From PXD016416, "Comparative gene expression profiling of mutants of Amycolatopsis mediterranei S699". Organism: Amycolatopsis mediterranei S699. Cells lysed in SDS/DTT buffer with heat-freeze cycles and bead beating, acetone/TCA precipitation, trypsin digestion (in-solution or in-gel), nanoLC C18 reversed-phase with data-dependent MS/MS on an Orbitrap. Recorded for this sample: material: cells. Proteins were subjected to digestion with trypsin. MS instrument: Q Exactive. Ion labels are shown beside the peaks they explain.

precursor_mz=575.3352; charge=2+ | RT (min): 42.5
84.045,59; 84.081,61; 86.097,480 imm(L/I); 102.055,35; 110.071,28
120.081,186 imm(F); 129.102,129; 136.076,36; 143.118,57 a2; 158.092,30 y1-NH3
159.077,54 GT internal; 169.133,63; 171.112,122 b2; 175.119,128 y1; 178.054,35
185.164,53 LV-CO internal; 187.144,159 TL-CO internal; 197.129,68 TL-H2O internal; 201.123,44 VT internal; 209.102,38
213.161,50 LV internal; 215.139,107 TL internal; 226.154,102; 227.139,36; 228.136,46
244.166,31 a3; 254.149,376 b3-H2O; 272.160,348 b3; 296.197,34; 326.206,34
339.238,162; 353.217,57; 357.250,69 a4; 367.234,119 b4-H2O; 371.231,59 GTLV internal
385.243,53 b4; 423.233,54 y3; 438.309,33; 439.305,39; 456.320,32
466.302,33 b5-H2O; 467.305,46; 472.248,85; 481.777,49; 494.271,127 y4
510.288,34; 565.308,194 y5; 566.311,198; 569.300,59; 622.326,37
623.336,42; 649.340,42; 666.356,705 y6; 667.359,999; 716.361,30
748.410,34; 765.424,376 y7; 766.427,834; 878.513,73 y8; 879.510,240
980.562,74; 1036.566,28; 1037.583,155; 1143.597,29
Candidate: LGTLVTAATFR (prob. 0.99)
Monoisotopic mass: 1148.6554 Da | Intensity explained: 50% | Backbone bonds with an ion: 8 of 10